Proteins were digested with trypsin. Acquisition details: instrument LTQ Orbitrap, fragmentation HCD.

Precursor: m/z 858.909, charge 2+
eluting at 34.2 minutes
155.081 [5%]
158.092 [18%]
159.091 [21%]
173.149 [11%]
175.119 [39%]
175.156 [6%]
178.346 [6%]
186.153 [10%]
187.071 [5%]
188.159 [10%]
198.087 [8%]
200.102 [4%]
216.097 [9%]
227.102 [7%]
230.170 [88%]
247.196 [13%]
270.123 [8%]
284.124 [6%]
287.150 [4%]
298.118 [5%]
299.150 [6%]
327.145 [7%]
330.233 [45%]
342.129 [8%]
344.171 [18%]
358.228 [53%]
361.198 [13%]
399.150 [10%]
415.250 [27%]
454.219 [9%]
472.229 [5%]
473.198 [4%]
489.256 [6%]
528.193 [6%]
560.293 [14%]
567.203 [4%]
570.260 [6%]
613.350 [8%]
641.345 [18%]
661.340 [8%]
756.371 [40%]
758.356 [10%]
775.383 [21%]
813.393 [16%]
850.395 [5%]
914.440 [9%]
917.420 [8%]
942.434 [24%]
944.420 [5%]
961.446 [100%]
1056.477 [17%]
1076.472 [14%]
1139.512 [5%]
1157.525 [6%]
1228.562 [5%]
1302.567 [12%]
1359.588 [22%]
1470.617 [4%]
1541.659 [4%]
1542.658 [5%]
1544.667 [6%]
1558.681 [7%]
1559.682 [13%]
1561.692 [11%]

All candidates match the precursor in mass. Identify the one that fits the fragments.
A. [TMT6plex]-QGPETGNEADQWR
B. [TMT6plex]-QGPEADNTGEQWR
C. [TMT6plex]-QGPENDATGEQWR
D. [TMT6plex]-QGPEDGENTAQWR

D fits best. Matched b and y ions by option: 10 for A, 10 for B, 10 for C and 19 for D.

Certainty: confident
Peak annotations: 155.081 -> int. GP, 158.092 -> y1-NH3, 159.091 -> imm W, 175.119 -> y1, 187.071 -> int. GE, 198.087 -> int. NT-H2O, 200.102 -> int. AQ, 216.097 -> int. NT, 227.102 -> int. PE, 230.170 -> intact tag, 284.124 -> int. GPE, 330.233 -> a1, 342.129 -> int. PED, 344.171 -> y2-NH3, 358.228 -> b1, 361.198 -> y2, 399.150 -> int. GPED, 415.250 -> b2, 472.229 -> y3-NH3, 489.256 -> y3, 528.193 -> int. PEDGE, 560.293 -> y4, 613.350 -> a4, 641.345 -> b4, 661.340 -> y5, 756.371 -> b5, 758.356 -> y6-NH3, 775.383 -> y6, 813.393 -> b6, 850.395 -> parent-NH3(2+), 914.440 -> a7, 942.434 -> b7, 944.420 -> y8-NH3, 961.446 -> y8, 1056.477 -> b8, 1076.472 -> y9, 1139.512 -> b9-H2O, 1157.525 -> b9, 1228.562 -> b10, 1302.567 -> y11, 1359.588 -> y12